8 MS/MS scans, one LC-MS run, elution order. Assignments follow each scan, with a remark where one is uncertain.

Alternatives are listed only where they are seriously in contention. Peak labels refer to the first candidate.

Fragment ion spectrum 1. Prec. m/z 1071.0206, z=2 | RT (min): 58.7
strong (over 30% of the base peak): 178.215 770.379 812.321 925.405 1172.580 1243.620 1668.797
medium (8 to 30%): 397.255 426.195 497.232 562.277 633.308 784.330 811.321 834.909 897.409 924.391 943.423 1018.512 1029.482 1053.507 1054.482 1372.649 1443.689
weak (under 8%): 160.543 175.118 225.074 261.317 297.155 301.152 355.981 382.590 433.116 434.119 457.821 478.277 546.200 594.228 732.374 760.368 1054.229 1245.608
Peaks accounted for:
* 175.118 = y1 +R
* 562.277 = y5
* 633.308 = y6 +A
* 732.374 = y7 +V
* 1018.512 = y10 +SAQ
* 1172.580 = y12 +PG
* 1243.620 = y13 +A
* 1372.649 = y14 +E
* 1443.689 = y15 +A
* 1668.797 = y18 +PGA
* 834.909 = y18²⁺
* 297.155 = int PGAA
* 426.195 = int PGAAE
* 497.232 = int PGAAEA
Candidates, best first: {"SLAGGSPGAAEAPGSAQVAGLC[Carbamidomethyl]GR": "90%"}
Mass error: -3.0 ppm; Share of listed intensity explained: 42%; Protein: Amyloid beta precursor like protein 1 (APLP1, P51693); Measured neutral mass: 2140.027 Da; Termini: one end was not made by the enzyme

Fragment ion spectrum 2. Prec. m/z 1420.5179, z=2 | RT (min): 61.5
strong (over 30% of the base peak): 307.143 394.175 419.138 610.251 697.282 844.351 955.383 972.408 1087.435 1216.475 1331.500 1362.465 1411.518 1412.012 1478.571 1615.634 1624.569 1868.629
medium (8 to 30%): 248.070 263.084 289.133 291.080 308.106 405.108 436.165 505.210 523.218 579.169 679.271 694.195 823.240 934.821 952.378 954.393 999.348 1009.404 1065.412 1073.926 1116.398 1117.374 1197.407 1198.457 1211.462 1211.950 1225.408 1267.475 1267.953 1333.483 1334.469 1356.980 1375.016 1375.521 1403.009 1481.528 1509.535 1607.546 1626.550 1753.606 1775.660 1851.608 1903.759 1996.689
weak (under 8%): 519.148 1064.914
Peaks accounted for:
* 307.143 = y2 +C[Carbamidomethyl]K
* 394.175 = y3 +S
* 523.218 = y4 +E
* 610.251 = y5 +S
* 697.282 = y6 +S
* 844.351 = y7 +F
* 972.408 = y8 +Q
* 1087.435 = y9 +D
* 1216.475 = y10 +E
* 1331.500 = y11 +D
* 1478.571 = y12 +F
* 1615.634 = y13 +H
* 1775.660 = y14 +C[Carbamidomethyl]
* 1903.759 = y15 +K
* 952.378 = y15²⁺
* 1009.404 = y16²⁺ +N
* 1073.926 = y17²⁺ +E
* 1211.462 = y19²⁺ +C[Carbamidomethyl]D
* 291.080 = b2 +C[Pyro-carbamidomethyl]F
* 419.138 = b3 +Q
* 579.169 = b4 +C[Carbamidomethyl]
* 694.195 = b5 +D
* 823.240 = b6 +E
* 1225.408 = b9 +NKC[Carbamidomethyl]
* 1362.465 = b10 +H
* 1509.535 = b11 +F
* 1624.569 = b12 +D
* 1753.606 = b13 +E
* 1868.629 = b14 +D
* 934.821 = b14²⁺
* 1996.689 = b15 +Q
* 289.133 = y2-H2O
* 505.210 = y4-H2O
* 679.271 = y6-H2O
* 954.393 = y8-H2O
* 955.383 = y8-NH3
* 1064.914 = y17-H2O²⁺
* 1065.412 = y17-NH3²⁺
* 1607.546 = b12-NH3
* 1851.608 = b14-NH3
* 263.084 = a2
* 1197.407 = a9
* 1334.469 = a10
* 1411.518 = precursor-H2O²⁺
* 1412.012 = precursor-NH3²⁺
* 248.070 = int SC[Carbamidomethyl]
* 405.108 = int C[Carbamidomethyl]DE
* 436.165 = int FQC[Carbamidomethyl]
* 519.148 = int C[Carbamidomethyl]DEN
Candidates, best first: {"C[Pyro-carbamidomethyl]FQC[Carbamidomethyl]DENKC[Carbamidomethyl]HFDEDQFSSESC[Carbamidomethyl]K": "75%"}
Measured neutral mass: 2839.021 Da

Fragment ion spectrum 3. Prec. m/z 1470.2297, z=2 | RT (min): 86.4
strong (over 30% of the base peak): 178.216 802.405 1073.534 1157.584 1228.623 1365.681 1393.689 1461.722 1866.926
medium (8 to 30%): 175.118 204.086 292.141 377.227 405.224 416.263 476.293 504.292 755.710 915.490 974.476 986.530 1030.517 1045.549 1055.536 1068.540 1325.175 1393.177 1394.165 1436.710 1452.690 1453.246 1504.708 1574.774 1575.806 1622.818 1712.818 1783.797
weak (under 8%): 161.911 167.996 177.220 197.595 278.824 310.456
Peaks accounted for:
* 175.118 = y1 +R
* 416.263 = y3 +QI
* 802.405 = y7
* 915.490 = y8 +I
* 986.530 = y9 +A
* 1157.584 = y11 +GN
* 1228.623 = y12 +A
* 1365.681 = y13 +H
* 1436.710 = y14 +A
* 1622.818 = y15 +W
* 1866.926 = y17 +PF
* 1393.177 = y26²⁺
* 292.141 = b3 +GPH
* 405.224 = b4 +L
* 504.292 = b5 +V
* 974.476 = b10
* 1073.534 = b11 +V
* 1574.774 = b15
* 1055.536 = b11-H2O
* 377.227 = a4
* 1045.549 = a11
* 1461.722 = precursor-NH3²⁺
* 1393.689 = y26²⁺+i
Candidates, best first: {"GPHLVQSD[Dehydrated]GTVPFWAHAGNAIPSSDQIR": "50%", "GPHLVQSDGT[Dehydrated]VPFWAHAGNAIPSSDQIR": "20%", "GPHLVQS[Dehydrated]DGTVPFWAHAGNAIPSSDQIR": "15%"}
The peaks do not settle the modification site.
Protein: Protein ERGIC-53 (LMAN1, P49257); Measured neutral mass: 2938.445 Da

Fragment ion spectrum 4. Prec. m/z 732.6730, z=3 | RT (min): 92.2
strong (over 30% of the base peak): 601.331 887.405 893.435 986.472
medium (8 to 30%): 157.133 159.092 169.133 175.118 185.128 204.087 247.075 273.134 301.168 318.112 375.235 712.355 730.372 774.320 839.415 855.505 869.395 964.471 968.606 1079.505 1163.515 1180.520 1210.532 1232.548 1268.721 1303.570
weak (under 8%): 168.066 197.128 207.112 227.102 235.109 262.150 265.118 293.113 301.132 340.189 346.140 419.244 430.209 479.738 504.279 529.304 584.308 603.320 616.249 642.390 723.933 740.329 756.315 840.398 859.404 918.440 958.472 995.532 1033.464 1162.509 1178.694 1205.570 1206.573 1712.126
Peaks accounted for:
* 175.118 = y1 +R
* 262.150 = y2 +S
* 375.235 = y3 +I
* 504.279 = y4 +E
* 601.331 = y5 +P
* 301.168 = y5²⁺
* 730.372 = y6 +E
* 893.435 = y7 +Y
* 964.471 = y8 +A
* 1079.505 = y9 +D
* 1210.532 = y10 +M
* 616.249 = b5
* 774.320 = b7 +GT
* 887.405 = b8 +L
* 986.472 = b9 +V
* 1232.548 = b11 +MD
* 1303.570 = b12 +A
* 584.308 = y5-NH3
* 712.355 = y6-H2O
* 756.315 = b7-H2O
* 869.395 = b8-H2O
* 859.404 = a8
* 958.472 = a9
* 207.112 = int AY-CO
* 227.102 = int EP
* 235.109 = int AY
* 247.075 = int MD
* 265.118 = int YE-CO
* 293.113 = int YE
* 318.112 = int MDA
* 340.189 = int PEI
* 346.140 = int VMD
Candidates, best first: {"FFD[Dehydrated]HSGTLVMDAYEPEISR": "55%", "FFDHS[Dehydrated]GTLVMDAYEPEISR": "15%", "FFDHSGT[Dehydrated]LVMDAYEPEISR": "15%"}
The peaks do not settle the modification site.
Protein: Signal peptidase complex subunit 2 (SPCS2, Q15005); Measured neutral mass: 2194.997 Da

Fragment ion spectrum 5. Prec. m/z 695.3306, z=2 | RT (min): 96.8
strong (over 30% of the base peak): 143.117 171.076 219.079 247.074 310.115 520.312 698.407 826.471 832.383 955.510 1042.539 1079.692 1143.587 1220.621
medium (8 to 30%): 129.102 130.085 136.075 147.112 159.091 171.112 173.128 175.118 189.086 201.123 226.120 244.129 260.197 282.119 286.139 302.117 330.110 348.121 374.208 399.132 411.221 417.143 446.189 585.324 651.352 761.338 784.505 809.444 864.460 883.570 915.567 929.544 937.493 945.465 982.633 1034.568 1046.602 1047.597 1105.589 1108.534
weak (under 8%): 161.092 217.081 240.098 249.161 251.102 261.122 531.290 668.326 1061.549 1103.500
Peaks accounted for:
* 147.112 = y1 +K
* 260.197 = y2 +L
* 585.324 = y5 +D[Dehydrated]DI
* 698.407 = y6 +L
* 826.471 = y7 +Q
* 955.510 = y8 +E
* 1042.539 = y9 +S
* 1143.587 = y10 +T
* 247.074 = b2 +DM
* 348.121 = b3 +T
* 129.102 = y1-H2O
* 130.085 = y1-NH3
* 809.444 = y7-NH3
* 937.493 = y8-H2O
* 330.110 = b3-H2O
* 417.143 = b4-H2O
* 219.079 = a2
* 446.189 = int TSEQ
Candidates, best first: {"DMTSEQLD[Dehydrated]DILK": "45%", "DMTSEQLDD[Dehydrated]ILK": "45%"}
The peaks do not settle the modification site.
Protein: Sodium/potassium-transporting ATPase subunit alpha-1 (ATP1A1, P05023); Measured neutral mass: 1388.647 Da

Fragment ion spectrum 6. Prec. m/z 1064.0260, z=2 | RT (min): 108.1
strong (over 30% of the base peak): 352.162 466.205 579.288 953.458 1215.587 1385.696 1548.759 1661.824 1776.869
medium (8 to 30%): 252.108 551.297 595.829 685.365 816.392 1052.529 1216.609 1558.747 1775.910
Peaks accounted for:
* 685.365 = y7
* 816.392 = y8 +M
* 953.458 = y9 +H
* 1052.529 = y10 +V
* 1215.587 = y11 +Y
* 1385.696 = y13 +GL
* 1548.759 = y14 +Y
* 1661.824 = y15 +I
* 1775.910 = y16 +N
* 352.162 = b3 +DVH
* 466.205 = b4 +N
* 579.288 = b5 +I
* 551.297 = a5
* 252.108 = int HN
Candidates, best first: {"DVHNIYGLYVHMATAD[Dehydrated]GLR": "60%", "DVHNIYGLYVHMAT[Dehydrated]ADGLR": "25%"}
The peaks do not settle the modification site.
Protein: Neutral alpha-glucosidase AB (GANAB, Q14697); Measured neutral mass: 2126.037 Da

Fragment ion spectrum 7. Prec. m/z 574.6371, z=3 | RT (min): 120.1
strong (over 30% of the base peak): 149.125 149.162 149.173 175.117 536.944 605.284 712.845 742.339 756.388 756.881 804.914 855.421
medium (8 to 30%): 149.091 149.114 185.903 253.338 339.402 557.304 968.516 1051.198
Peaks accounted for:
* 175.117 = y1 +R
* 605.284 = y5
* 742.339 = y6 +H
* 855.421 = y7 +L
* 968.516 = y8 +L
* 756.388 = y13²⁺
* 804.914 = y14²⁺ +P
* 536.944 = y14³⁺
Candidates, best first: {"LPSDLDLLLHMNNAR": "99%"}
Mass error: -2.1 ppm; Share of listed intensity explained: 42%; Protein: Protein THEM6 (THEM6, Q8WUY1); Measured neutral mass: 1720.889 Da; Termini: one end was not made by the enzyme

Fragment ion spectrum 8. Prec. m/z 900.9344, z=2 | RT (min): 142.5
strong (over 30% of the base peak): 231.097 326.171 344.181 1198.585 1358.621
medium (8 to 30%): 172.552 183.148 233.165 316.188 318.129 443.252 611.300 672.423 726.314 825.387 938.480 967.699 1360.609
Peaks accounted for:
* 611.300 = y5
* 726.314 = y6 +D
* 825.387 = y7 +V
* 938.480 = y8 +L
* 1198.585 = y10 +PY
* 1358.621 = y11 +C[Carbamidomethyl]
* 231.097 = b2 +[Formyl]-TT
* 344.181 = b3 +L
* 443.252 = b4 +V
* 326.171 = b3-H2O
* 316.188 = a3
Candidates, best first: {"[Formyl]-TTLVC[Carbamidomethyl]PYLVDTGMFR": "50%", "T[Formyl]TLVC[Carbamidomethyl]PYLVDTGMFR": "20%", "TT[Formyl]LVC[Carbamidomethyl]PYLVDTGMFR": "20%"}
The peaks do not settle the modification site.
Protein: Retinol dehydrogenase 10 (RDH10, Q8IZV5); Measured neutral mass: 1799.854 Da

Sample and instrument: Source species: Homo sapiens. Conditions of this sample: material: retinal pigment epithelium, organelle-enriched fraction; clinical group: no AMD (Minnesota Grading System stage 1). Proteins were digested with trypsin. MS/MS acquired on Orbitrap Fusion Lumos.